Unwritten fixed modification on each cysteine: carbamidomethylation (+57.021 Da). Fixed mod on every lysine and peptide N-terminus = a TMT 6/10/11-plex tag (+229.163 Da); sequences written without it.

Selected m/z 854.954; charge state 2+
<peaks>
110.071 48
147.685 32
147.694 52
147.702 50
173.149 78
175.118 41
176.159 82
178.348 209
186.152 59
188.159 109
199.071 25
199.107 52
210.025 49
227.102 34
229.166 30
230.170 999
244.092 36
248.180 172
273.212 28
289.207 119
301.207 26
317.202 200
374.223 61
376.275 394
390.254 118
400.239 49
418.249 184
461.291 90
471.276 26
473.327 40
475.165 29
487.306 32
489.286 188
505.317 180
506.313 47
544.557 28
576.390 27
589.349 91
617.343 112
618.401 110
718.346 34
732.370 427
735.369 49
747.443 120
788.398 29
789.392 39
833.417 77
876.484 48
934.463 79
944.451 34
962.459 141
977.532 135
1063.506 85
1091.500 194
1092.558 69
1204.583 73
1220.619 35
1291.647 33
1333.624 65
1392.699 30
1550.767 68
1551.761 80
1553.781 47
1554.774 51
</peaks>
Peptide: STAQDTEELEK, 0.99
Elemental formula: C66[13C]8H123N15[15N]2O28 | Calculated monoisotopic mass: 1707.8933 Da | Explained intensity: 72% | Cleavages seen: 10 of 10 | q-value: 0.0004 | Species: Homo sapiens | Precursor neutral mass: 1707.893 Da | Termini: one end was not made by the enzyme | Residues whose order the peaks leave open: none
Matched peaks:
ion	m/z
intact tag	230.170
int QD	244.092
a1	289.207
b1	317.202
y1	376.275
a2	390.254
b2-H2O	400.239
b2	418.249
a3	461.291
b3-H2O	471.276
int DTEE	475.165
y2-H2O	487.306
b3	489.286
y2	505.317
a4	589.349
b4	617.343
y3	618.401
b5	732.370
y4	747.443
b6	833.417
y5	876.484
a7	934.463
b7-H2O	944.451
b7	962.459
y6	977.532
a8	1063.506
b8	1091.500
y7	1092.558
b9	1204.583
y8	1220.619
y9	1291.647
b10	1333.624
y10	1392.699

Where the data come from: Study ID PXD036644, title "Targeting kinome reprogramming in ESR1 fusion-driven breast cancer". The study covers Homo sapiens and Mus musculus. The study profiles proteome, phosphoproteome and enriched kinome of estrogen receptor-positive breast cancer patient-derived xenograft tumors, including ESR1 fusion-driven models, to find kinase reprogramming that could be targeted. Tumors were compared in multiplexed TMT experiments with deep fractionation and by targeted kinobead assays. Sample conditions: material: patient-derived xenograft tumor; clinical group: ER-positive breast cancer; fraction: 05. Protease: trypsin. Instrument = LTQ Orbitrap; fragmentation = HCD.